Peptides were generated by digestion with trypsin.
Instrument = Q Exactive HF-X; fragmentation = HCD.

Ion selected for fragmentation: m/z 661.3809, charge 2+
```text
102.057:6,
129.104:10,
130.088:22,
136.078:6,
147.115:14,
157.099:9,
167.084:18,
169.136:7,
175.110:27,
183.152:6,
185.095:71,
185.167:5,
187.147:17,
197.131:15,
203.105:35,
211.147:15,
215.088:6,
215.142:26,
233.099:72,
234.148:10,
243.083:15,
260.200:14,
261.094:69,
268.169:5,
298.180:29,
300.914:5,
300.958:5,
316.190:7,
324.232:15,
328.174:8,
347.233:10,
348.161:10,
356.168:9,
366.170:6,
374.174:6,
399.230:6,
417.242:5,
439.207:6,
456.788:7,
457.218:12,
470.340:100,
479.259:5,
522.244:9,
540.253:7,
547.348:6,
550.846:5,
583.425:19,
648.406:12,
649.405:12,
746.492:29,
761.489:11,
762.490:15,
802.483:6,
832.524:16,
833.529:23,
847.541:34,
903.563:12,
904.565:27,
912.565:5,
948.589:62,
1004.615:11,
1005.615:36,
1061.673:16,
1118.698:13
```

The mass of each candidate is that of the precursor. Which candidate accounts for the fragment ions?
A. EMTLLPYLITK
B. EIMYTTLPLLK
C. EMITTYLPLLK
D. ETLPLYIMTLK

C, sequence EMITTYLPLLK. Matched b and y fragment ions: 4 for A, 6 for B, 9 for C and 2 for D.

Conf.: strong
Fragment matches: 102.06 -> a1; 129.10 -> y1-H2O; 130.09 -> y1-NH3; 136.08 -> immonium Y; 147.12 -> y1; 183.15 -> internal LP-CO; 187.15 -> internal IT-CO; 197.13 -> internal IT-H2O; 211.15 -> internal LP; 215.14 -> internal IT; 233.10 -> a2; 243.08 -> b2-H2O; 260.20 -> y2; 261.09 -> b2; 324.23 -> internal LPL; 348.16 -> internal TTY-H2O; 356.17 -> b3-H2O; 366.17 -> internal TTY; 457.22 -> b4-H2O; 470.34 -> y4; 479.26 -> internal ITTY; 583.43 -> y5; 746.49 -> y6; 847.54 -> y7; 948.59 -> y8; 1061.67 -> y9
Looks chimeric with: TTLTAAITTVLSK, 2+, precursor 660.40. Ions: 203.11 -> b2; 234.15 -> y2; 316.19 -> b3; 347.23 -> y3; 417.24 -> b4; 648.41 -> y6; 761.49 -> y7; 832.52 -> y8; 903.56 -> y9; 1004.62 -> y10